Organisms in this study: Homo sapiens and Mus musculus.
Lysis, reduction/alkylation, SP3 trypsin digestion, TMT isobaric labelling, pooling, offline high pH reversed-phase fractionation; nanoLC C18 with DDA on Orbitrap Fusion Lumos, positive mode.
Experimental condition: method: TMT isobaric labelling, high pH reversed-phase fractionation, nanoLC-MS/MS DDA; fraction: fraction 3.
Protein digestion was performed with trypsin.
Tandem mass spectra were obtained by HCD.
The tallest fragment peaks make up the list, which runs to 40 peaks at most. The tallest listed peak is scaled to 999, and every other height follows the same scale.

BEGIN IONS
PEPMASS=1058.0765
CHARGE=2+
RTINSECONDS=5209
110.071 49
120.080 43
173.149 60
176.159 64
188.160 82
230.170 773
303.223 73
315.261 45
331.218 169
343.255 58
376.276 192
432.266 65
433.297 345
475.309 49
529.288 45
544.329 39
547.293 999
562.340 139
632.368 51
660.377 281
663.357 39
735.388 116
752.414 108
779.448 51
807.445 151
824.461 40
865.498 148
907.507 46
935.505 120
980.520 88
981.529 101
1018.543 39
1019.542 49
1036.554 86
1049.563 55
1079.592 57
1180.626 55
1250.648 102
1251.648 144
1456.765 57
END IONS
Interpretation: [+229.1629]-TTDIFQTVDLW[+3.9949]EGK[+229.1629]
Estimated probability: 0.90
PTMs: a TMT 6/10/11-plex tag on the N-terminus, oxidation to kynurenine on W11 and a TMT 6/10/11-plex tag on K14
Chemical formula: C90[13C]8H153N19[15N]2O30
Mass error: +3.9 ppm
Precursor neutral mass: 2114.138 Da
Order not fixed by the main ion series: none
Peak labels:
imm(F)	120.080
tag ion	230.170
a1	303.223
b1	331.218
y1	376.276
b2	432.266
y2	433.297
b3-H2O	529.288
y3-H2O	544.329
b3	547.293
y3	562.340
b4	660.377
y4-NH3	735.388
y4	752.414
a5	779.448
b5	807.445
y5	865.498
a6	907.507
b6	935.505
y6	980.520
y6 isotope	981.529
b7-H2O	1018.543
b7-H2O isotope	1019.542
b7	1036.554
parent-NH3++	1049.563
y7	1079.592
b9	1250.648
b9 isotope	1251.648